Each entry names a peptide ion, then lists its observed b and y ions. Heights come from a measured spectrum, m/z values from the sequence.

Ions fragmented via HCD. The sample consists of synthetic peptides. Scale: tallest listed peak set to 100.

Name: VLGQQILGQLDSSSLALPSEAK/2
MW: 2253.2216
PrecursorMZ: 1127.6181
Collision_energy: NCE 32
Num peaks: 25
147.113 2 y1
213.160 10 b2
218.150 7 y2
270.181 3 b3
347.193 2 y3
398.240 8 b4
434.225 5 y4
526.298 14 b5
531.277 100 y5
639.382 14 b6
644.361 22 y6
715.398 13 y7
752.466 3 b7
828.483 4 y8
915.515 4 y9
937.547 3 b9
1002.547 4 y10
1050.631 2 b10
1089.579 7 y11
1204.606 9 y12
1317.690 9 y13
1445.748 4 y14
1502.770 19 y15
1615.854 11 y16
1728.938 3 y17

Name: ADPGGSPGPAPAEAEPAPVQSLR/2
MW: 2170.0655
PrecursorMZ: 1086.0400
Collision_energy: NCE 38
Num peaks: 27
175.119 16 y1
187.071 1 b2
284.124 3 b3
288.203 3 y2
341.146 5 b4
375.235 10 y3
398.167 3 b5
485.199 11 b6
503.294 8 y4
582.252 1 b7
639.273 1 b8
682.862 3 y13 2+
699.415 25 y6
766.907 1 y15 2+
770.452 5 y7
807.363 2 b10
843.944 9 y17 2+
867.505 100 y8
996.547 15 y9
1067.584 29 y10
1196.627 13 y11
1267.664 9 y12
1364.717 79 y13
1435.754 7 y14
1532.807 13 y15
1589.828 9 y16
1686.881 12 y17

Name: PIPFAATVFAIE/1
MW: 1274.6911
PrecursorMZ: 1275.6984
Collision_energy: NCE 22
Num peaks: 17
211.144 1 b2
308.197 1 b3
455.265 7 b4
479.250 2 y4
526.302 11 b5
578.318 1 y5
597.340 30 b6
679.366 2 y6
698.387 27 b7
750.403 3 y7
797.456 60 b8
821.440 3 y8
944.524 62 b9
1015.561 100 b10
1065.562 40 y10
1128.645 91 b11
1178.646 1 y11

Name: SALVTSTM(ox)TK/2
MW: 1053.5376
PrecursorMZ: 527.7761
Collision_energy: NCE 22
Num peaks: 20
147.113 6 y1
159.076 22 b2
248.160 2 y2
272.160 91 b3
342.665 1 y6 2+
371.229 45 b4
392.199 4 y7 2+
395.196 3 y3
448.742 36 y8 2+
472.277 10 b5
484.260 2 y9 2+
496.244 9 y4
559.309 2 b6
583.276 26 y5
684.323 100 y6
783.392 45 y7
807.392 1 b8
896.476 13 y8
908.439 1 b9
967.513 1 y9